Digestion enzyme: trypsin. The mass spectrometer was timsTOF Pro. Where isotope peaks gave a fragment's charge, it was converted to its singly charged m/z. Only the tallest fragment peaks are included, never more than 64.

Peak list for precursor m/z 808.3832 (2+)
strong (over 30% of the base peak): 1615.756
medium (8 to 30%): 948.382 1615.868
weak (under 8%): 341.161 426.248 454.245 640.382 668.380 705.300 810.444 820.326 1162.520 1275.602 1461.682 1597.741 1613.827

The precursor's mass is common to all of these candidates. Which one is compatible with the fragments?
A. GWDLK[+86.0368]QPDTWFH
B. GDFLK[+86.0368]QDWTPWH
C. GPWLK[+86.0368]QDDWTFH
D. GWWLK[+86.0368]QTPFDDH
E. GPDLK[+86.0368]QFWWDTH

C, GPWLK[+86.0368]QDDWTFH. Count the b and y ions that match: 1 for A, 0 for B, 9 for C, 0 for D and 1 for E.

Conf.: strong
Peak labels: b(3) (341.161) | a(4) (426.248) | b(4) (454.245) | a(5) (640.382) | b(5) (668.380) | y(5) (705.300) | y(6) (820.326) | y(7) (948.382) | y(8) (1162.520) | y(9) (1275.602) | y(10) (1461.682) | parent (1615.756)